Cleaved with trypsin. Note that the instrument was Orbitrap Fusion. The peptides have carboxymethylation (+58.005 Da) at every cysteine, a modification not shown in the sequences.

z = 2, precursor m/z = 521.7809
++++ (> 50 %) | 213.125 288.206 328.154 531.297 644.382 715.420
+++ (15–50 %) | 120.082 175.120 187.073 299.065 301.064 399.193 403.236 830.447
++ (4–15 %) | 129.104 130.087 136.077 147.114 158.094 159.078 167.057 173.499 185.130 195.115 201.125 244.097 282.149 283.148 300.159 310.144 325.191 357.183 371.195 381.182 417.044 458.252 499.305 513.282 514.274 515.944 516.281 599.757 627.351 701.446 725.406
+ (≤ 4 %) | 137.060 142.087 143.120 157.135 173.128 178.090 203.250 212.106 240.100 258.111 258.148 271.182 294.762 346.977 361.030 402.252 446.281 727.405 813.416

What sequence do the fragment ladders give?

The precursor, m/z 521.7809 with charge state 2+, has neutral mass 1041.547 Da.

For the y series, read from the C-terminus and start from water plus a proton (19.018):
y1 175.120: +156.102 = R
y2 288.206: +113.086 = L/I
y3 403.236: +115.030 = D
y4 531.297: +128.061 = Q
y5 644.382: +113.085 = L/I
y6 715.420: +71.038 = A
y7 830.447: +115.027 = D
Last y ion to whole peptide (MH+): 212.11 = a stretch that the mass alone does not identify

b ladder, read from the N-terminal end, beginning with a proton (1.007):
b1 142.087: +141.080 = L/I with the terminal +27.99
b2 213.125: +71.038 = A
b3 328.154: +115.029 = D
b4 399.193: +71.039 = A

Calculated mass 1041.545 Da; matched peptide [+27.9949]-LADALQDLR. These steps cannot tell L from I.

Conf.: 85%
Identified fragments: 288.206 y2, 328.154 b3, 644.382 y5, 213.125 b2, 531.297 y4, 715.420 y6, 830.447 y7, 175.120 y1, 399.193 b4, 403.236 y3, 187.073 int AD, 300.159 a3, 310.144 b3-H2O, 513.282 y4-H2O, 381.182 b4-H2O, 195.115 b2-H2O, 159.078 int AD-CO, 514.274 y4-NH3, 371.195 a4, 185.130 a2, 357.183 int LQD, 244.097 int QD, 627.351 y5-NH3, 158.094 y1-NH3, 258.111 int ADA, 813.416 y7-NH3, 271.182 y2-NH3, 142.087 b1